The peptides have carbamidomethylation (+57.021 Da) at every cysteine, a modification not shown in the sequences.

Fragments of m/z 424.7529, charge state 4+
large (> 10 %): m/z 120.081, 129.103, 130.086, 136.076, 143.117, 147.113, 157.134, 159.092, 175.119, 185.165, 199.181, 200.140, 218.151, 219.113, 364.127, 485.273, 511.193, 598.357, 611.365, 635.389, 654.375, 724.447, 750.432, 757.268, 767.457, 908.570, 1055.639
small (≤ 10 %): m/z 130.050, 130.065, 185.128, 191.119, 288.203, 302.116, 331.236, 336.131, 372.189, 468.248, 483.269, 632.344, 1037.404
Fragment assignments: none
Suggested sequence: unidentified

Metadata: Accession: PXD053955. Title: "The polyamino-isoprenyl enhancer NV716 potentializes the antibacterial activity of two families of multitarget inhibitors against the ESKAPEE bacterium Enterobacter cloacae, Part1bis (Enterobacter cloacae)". Sample origin: Enterobacter cloacae. Conditions of this sample: strain: ATCC 23355; material: cell lysate; extract: streptavidin enrichment of click-labelled proteins. Peptides were produced with trypsin as the protease. The mass spectrometer was Q Exactive Plus. The software merged each recognised isotope cluster into one peak at charge 1.